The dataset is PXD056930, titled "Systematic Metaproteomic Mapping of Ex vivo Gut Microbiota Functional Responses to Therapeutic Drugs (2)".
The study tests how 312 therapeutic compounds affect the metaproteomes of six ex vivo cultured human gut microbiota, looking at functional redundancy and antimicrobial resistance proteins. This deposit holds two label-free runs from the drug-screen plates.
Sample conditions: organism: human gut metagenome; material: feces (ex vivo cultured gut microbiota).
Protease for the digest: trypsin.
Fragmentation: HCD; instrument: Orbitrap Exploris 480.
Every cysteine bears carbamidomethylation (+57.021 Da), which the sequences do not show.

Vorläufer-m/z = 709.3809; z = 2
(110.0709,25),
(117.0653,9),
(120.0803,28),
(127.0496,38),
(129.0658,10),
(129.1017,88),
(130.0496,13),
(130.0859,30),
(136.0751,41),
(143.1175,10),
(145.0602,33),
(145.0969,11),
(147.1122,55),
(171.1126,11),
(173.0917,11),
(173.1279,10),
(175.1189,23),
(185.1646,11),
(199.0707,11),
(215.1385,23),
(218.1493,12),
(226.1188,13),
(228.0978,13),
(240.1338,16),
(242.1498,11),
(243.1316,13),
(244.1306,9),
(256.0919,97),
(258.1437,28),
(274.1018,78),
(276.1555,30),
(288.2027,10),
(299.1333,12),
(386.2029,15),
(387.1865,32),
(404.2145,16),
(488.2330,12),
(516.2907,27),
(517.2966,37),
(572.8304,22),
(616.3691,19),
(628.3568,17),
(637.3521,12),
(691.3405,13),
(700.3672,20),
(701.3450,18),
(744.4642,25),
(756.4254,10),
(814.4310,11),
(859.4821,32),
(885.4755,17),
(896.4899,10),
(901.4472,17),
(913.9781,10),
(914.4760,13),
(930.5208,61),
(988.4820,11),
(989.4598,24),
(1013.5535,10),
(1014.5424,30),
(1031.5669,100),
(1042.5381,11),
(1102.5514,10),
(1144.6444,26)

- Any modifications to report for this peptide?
  No reportable modification.

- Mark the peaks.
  {"147.1122": "y1 +K", "276.1555": "y2 +E", "404.2145": "y3 +Q", "517.2966": "y4 +L", "616.3691": "y5 +V", "744.4642": "y6 +K", "859.4821": "y7 +D", "930.5208": "y8 +A", "1031.5669": "y9 +T", "516.2907": "y9++", "1144.6444": "y10 +L", "572.8304": "y10++", "637.3521": "y11++ +E", "145.0602": "b2 +GS", "274.1018": "b3 +E", "387.1865": "b4 +L", "488.2330": "b5 +T", "1014.5424": "b10", "129.1017": "y1-H2O", "130.0859": "y1-NH3", "258.1437": "y2-H2O", "386.2029": "y3-H2O", "1013.5535": "y9-H2O", "127.0496": "b2-H2O", "256.0919": "b3-H2O", "117.0653": "a2", "700.3672": "precursor-H2O++", "145.0969": "internal TA-CO", "173.0917": "internal TA", "215.1385": "internal LT", "242.1498": "internal LQ", "243.1316": "internal EL", "244.1306": "internal DK"}

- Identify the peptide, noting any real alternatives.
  {"GSELTADKVLQEK": "99%"}

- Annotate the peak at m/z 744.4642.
  The peak at m/z 744.4642 belongs to y6, i.e. the last 6 residues (KVLQEK), charge 1+.

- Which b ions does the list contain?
  b2, b3, b4, b5 and b10.